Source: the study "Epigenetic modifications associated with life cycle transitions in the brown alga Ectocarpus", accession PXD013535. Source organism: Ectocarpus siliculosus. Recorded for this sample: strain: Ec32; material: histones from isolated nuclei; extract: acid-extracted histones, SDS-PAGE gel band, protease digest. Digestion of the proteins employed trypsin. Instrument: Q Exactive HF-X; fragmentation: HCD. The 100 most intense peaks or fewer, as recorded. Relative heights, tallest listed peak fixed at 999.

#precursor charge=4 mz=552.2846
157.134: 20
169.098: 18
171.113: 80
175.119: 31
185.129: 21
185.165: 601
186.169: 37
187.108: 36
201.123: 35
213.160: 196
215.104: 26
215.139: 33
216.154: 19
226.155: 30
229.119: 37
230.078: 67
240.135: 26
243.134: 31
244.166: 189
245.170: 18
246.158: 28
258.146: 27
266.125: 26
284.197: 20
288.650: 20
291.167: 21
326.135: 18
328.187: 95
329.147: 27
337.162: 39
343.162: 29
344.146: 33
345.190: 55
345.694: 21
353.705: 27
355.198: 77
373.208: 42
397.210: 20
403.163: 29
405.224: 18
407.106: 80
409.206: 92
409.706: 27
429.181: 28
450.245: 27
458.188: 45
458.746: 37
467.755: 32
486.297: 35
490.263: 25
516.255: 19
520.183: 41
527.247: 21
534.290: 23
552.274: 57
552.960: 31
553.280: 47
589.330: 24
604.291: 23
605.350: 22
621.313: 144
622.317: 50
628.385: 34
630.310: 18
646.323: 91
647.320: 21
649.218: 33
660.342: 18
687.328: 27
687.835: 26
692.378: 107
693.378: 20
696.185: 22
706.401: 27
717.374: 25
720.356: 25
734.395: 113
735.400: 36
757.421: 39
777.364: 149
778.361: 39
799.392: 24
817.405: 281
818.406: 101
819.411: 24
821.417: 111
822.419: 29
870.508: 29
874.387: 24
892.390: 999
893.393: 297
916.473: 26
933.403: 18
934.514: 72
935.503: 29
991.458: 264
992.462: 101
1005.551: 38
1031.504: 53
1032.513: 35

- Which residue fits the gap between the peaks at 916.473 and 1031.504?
  The residue matching the gap of 115.031 is aspartate (D), residue mass 115.027.

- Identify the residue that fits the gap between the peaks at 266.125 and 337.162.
  The step is 71.037; alanine (A) has residue mass 71.037 and matches it.

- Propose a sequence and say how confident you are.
  GAHAINGLVNDIDVPADKDSGK, 0.99

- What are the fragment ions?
  817.405 (y_8), 621.313 (b_7), 734.395 (b_8), 818.406 (y_8 iso1), 409.206 (y_8^2), 1031.504 (y_10), 622.317 (b_7 iso1), 337.162 (b_4), 458.746 (y_9^2), 187.108 (y_2-NH3), 735.400 (b_8 iso1), 1032.513 (y_10 iso1), 409.706 (y_8^2 iso1), 450.245 (b_5), 706.401 (a_8), 687.328 (y_13^2), 916.473 (y_9), 266.125 (b_3), 687.835 (y_13^2 iso1), 720.356 (y_7), 717.374 (b_8-NH3), 819.411 (y_8 iso2), 799.392 (y_8-H2O), 604.291 (b_7-NH3), 534.290 (y_5), 291.167 (y_3), 516.255 (y_10^2), 630.310 (y_12^2)
Probable co-eluting peptide: IVDMC[+57.0215]IEPK, 2+, precursor 552.77. Ions: 213.160 (b_2), 244.166 (y_2), 328.187 (b_3), 373.208 (y_3), 486.297 (y_4), 646.323 (y_5), 777.364 (y_6), 892.390 (y_7), 991.458 (y_8)